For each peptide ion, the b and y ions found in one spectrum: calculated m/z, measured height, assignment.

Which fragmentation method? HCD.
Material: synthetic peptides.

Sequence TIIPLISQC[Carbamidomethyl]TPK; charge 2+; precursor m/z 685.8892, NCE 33
1156.639; 95 "y_10"
1043.555; 1000 "y_9"
946.503; 185 "y_8"
833.419; 398 "y_7"
720.334; 358 "y_6"
633.302; 50 "y_5"
578.823; 43 "y_10 2+"
538.360; 9 "b_5"
522.281; 304 "y_9 2+"
505.244; 60 "y_4"
473.755; 7 "y_8 2+"
425.276; 19 "b_4"
417.213; 4 "y_7 2+"
345.213; 37 "y_3"
328.223; 55 "b_3"
244.166; 88 "y_2"
215.139; 749 "b_2"
147.113; 11 "y_1"

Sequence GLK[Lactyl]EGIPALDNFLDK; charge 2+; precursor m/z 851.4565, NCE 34
1331.684; 71 "y_12"
1202.642; 148 "y_11"
1145.620; 30 "y_10"
1032.536; 1000 "y_9"
935.483; 26 "y_8"
864.446; 76 "y_7"
751.362; 86 "y_6"
670.377; 24 "b_6"
636.335; 128 "y_5"
557.293; 90 "b_5"
522.292; 65 "y_4"
500.271; 75 "b_4"
375.224; 42 "y_3"
371.229; 292 "b_3"
262.140; 41 "y_2"
171.113; 92 "b_2"
147.113; 59 "y_1"

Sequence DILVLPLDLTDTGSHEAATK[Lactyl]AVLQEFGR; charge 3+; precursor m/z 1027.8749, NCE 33
1988.967; 27 "y_18"
1873.940; 45 "y_17"
1772.893; 63 "y_16"
1715.871; 31 "y_15"
1628.839; 73 "y_14"
1491.780; 105 "y_13"
1427.253; 16 "y_26 2+"
1370.711; 36 "y_25 2+"
1362.738; 168 "y_12"
1321.177; 195 "y_24 2+"
1291.700; 127 "y_11"
1264.635; 647 "y_23 2+"
1223.657; 4 "b_23 2+"
1220.663; 128 "y_10"
1216.109; 45 "y_22 2+"
1159.567; 87 "y_21 2+"
1119.616; 74 "y_9"
1102.053; 86 "y_20 2+"
1045.511; 66 "y_19 2+"
994.987; 31 "y_18 2+"
937.474; 66 "y_17 2+"
931.481; 4 "b_18 2+"
919.500; 157 "y_8"
886.950; 8 "y_16 2+"
858.439; 8 "y_15 2+"
848.462; 96 "y_7"
814.923; 22 "y_14 2+"
749.394; 176 "y_6"
651.408; 8 "b_6"
636.310; 107 "y_5"
554.355; 35 "b_5"
508.251; 69 "y_4"
441.271; 419 "b_4"
379.209; 88 "y_3"
342.202; 1000 "b_3"
232.140; 52 "y_2"
229.118; 631 "b_2"
175.119; 38 "y_1"

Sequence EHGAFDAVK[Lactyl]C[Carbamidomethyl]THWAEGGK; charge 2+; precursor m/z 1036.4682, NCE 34
1027.484; 167 "b_9"
885.421; 198 "y_8"
827.368; 239 "b_8"
784.374; 430 "y_7"
728.300; 144 "b_7"
657.263; 181 "b_6"
647.315; 458 "y_6"
542.236; 93 "b_5"
514.246; 65 "b_9 2+"
461.235; 433 "y_5"
395.167; 255 "b_4"
390.198; 359 "y_4"
324.130; 426 "b_3"
267.109; 1000 "b_2"
261.156; 384 "y_3"
204.134; 111 "y_2"
147.113; 168 "y_1"

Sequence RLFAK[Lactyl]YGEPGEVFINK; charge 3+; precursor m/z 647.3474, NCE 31
1566.795; 5 "b_13"
1252.621; 6 "y_11"
1089.557; 21 "y_10"
1037.542; 564 "b_8"
908.499; 318 "b_7"
903.493; 741 "y_8"
892.467; 6 "y_15 2+"
851.477; 133 "b_6"
840.443; 6 "b_14 2+"
835.925; 13 "y_14 2+"
806.441; 177 "y_7"
749.419; 68 "y_6"
710.367; 8 "b_12 2+"
688.414; 638 "b_5"
626.814; 12 "y_11 2+"
620.377; 130 "y_5"
521.308; 156 "y_4"
519.274; 44 "b_8 2+"
488.298; 177 "b_4"
454.753; 145 "b_7 2+"
452.250; 1000 "y_8 2+"
426.242; 32 "b_6 2+"
417.261; 66 "b_3"
403.724; 18 "y_7 2+"
374.240; 151 "y_3"
344.711; 138 "b_5 2+"
310.692; 12 "y_5 2+"
270.192; 31 "b_2"
261.158; 340 "y_4 2+"
261.156; 340 "y_2"
147.113; 226 "y_1"

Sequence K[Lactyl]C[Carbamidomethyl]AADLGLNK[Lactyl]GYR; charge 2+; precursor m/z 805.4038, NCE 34
1249.654; 1000 "y_11"
1178.616; 540 "y_10"
1107.579; 572 "y_9"
992.552; 668 "y_8"
901.445; 8 "b_8"
879.468; 721 "y_7"
822.447; 112 "y_6"
788.361; 8 "b_7"
709.363; 192 "y_5"
595.320; 86 "y_4"
395.204; 130 "y_3"
338.182; 33 "y_2"
175.119; 162 "y_1"

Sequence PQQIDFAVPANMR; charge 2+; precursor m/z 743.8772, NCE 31
1389.694; 13 "y_12"
1312.635; 1 "b_12"
1261.636; 260 "y_11"
1181.595; 3 "b_11"
1133.577; 340 "y_10"
1020.493; 558 "y_9"
905.466; 434 "y_8"
899.462; 35 "b_8"
800.394; 47 "b_7"
758.398; 315 "y_7"
729.357; 26 "b_6"
687.361; 310 "y_6"
631.322; 4 "y_11 2+"
588.292; 909 "y_5"
582.288; 165 "b_5"
567.292; 2 "y_10 2+"
491.239; 37 "y_4"
467.261; 195 "b_4"
453.237; 13 "y_8 2+"
420.202; 29 "y_3"
354.177; 913 "b_3"
306.159; 24 "y_2"
226.119; 1000 "b_2"
175.119; 123 "y_1"

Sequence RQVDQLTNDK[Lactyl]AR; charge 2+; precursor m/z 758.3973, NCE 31
1359.686; 137 "y_11"
1341.676; 49 "b_11"
1270.639; 51 "b_10"
1231.628; 68 "y_10"
1132.559; 57 "y_9"
1070.522; 472 "b_9"
1017.532; 555 "y_8"
955.496; 29 "b_8"
889.474; 59 "y_7"
841.453; 38 "b_7"
776.390; 39 "y_6"
740.405; 114 "b_6"
680.347; 41 "y_11 2+"
675.342; 54 "y_5"
627.321; 67 "b_5"
561.299; 38 "y_4"
535.765; 13 "b_9 2+"
499.262; 1000 "b_4"
446.272; 778 "y_3"
384.235; 71 "b_3"
285.167; 30 "b_2"
246.156; 40 "y_2"
175.119; 428 "y_1"

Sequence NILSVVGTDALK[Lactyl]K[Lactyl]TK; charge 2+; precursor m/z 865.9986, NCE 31
1503.863; 11 "y_13"
1390.779; 285 "y_12"
1303.747; 131 "y_11"
1283.721; 24 "b_12"
1204.678; 807 "y_10"
1105.610; 607 "y_9"
1048.589; 65 "y_8"
947.541; 83 "y_7"
832.514; 79 "y_6"
784.456; 19 "b_8"
761.477; 121 "y_5"
752.435; 27 "y_13 2+"
648.393; 302 "y_4"
626.387; 38 "b_6"
527.319; 65 "b_5"
448.277; 244 "y_3"
428.250; 229 "b_4"
341.218; 374 "b_3"
248.160; 49 "y_2"
228.134; 1000 "b_2"
147.113; 782 "y_1"

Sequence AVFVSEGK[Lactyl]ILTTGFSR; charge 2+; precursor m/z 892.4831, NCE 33
1613.853; 67 "y_14"
1466.785; 218 "y_13"
1367.717; 1000 "y_12"
1280.684; 336 "y_11"
1151.642; 646 "y_10"
1094.620; 170 "y_9"
1003.546; 18 "b_9"
894.504; 439 "y_8"
890.462; 36 "b_8"
781.420; 463 "y_7"
690.346; 19 "b_7"
668.336; 384 "y_6"
633.324; 8 "b_6"
567.289; 179 "y_5"
504.282; 32 "b_5"
466.241; 138 "y_4"
417.250; 69 "b_4"
409.219; 37 "y_3"
318.181; 508 "b_3"
262.151; 61 "y_2"
175.119; 102 "y_1"
171.113; 258 "b_2"